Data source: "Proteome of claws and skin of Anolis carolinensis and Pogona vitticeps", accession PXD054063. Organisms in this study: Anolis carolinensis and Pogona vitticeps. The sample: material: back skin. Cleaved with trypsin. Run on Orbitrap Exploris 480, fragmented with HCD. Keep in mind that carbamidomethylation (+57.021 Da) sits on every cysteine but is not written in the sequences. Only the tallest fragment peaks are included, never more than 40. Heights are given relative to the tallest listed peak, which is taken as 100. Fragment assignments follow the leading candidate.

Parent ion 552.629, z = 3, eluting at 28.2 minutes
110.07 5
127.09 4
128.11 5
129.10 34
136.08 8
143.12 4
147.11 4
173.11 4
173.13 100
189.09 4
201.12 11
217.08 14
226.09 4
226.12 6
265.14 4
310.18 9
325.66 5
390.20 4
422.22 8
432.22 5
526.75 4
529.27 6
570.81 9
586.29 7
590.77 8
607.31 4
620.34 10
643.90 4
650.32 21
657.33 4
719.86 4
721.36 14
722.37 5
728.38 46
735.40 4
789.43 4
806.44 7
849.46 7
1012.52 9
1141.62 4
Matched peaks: [(147.11, "y(1) +K"), (390.20, "y(3) +NE"), (650.32, "y(5) +PY"), (325.66, "y(5)++"), (721.36, "y(6) +A"), (849.46, "y(7) +K"), (1012.52, "y(8) +Y"), (570.81, "y(9)++ +K"), (620.34, "y(10)++ +V"), (728.38, "y(12)++ +SE"), (201.12, "b(2) +SI"), (129.10, "y(1)-H2O"), (719.86, "y(12)-NH3++"), (789.43, "b(7)-H2O"), (173.13, "a(2)"), (189.09, "internal SE-CO"), (217.08, "internal SE"), (136.08, "imm Y")]
Putative IDs:
1. SISEVKYKAPYNEK (confidence 0.99)
Share of listed intensity explained: 73%
Protein: Nebulin isoform X1 (NEB, A0ABM5F1Q5)
Protein positions: 659-672
Neutral mass: 1654.865 Da